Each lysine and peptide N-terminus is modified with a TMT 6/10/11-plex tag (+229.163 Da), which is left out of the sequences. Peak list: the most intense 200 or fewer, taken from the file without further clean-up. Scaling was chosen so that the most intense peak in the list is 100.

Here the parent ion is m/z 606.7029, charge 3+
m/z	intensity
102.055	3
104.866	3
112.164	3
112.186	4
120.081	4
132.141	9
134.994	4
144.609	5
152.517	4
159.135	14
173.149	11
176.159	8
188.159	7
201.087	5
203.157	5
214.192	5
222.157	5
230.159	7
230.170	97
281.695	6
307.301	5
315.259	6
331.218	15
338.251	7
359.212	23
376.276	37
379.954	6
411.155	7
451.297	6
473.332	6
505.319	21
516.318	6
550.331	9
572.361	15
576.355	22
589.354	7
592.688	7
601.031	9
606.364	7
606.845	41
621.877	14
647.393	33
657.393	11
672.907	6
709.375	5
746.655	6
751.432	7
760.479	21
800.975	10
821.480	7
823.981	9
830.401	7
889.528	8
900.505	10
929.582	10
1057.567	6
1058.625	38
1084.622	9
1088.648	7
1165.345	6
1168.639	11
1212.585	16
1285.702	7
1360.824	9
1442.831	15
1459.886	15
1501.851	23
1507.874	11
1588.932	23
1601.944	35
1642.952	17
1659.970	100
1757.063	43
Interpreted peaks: 376.276 y1, 505.319 y2, 576.355 y3, 647.393 y4, 760.479 y5, 889.528 y6, 1360.824 y8, 1459.886 y9, 359.212 b1, 929.582 b4, 1058.625 b5, 621.877 b7(2+), 657.393 b8(2+), 1442.831 b9, 331.218 a1, 601.031 parent-NH3(3+), 102.055 imm(E), 230.170 intact tag
Best match: EVNKELAAEK
Match confidence: 0.99
Could also be: none in contention
Mods: only the fixed ones
Calculated mass: 1817.0867 Da
Precursor error: +0.1 ppm
Matched intensity: 39%
Cleavages seen: 8 of 9
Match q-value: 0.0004
Protein: Ribosome-binding protein 1 (RRBP1, Q28298)
Observed mass: 1817.087 Da

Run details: The sample was taken from Canis lupus familiaris. Conditions of this sample: strain: MDCK-II. Peptides were produced with trypsin as the protease. Instrument: Orbitrap Fusion Lumos.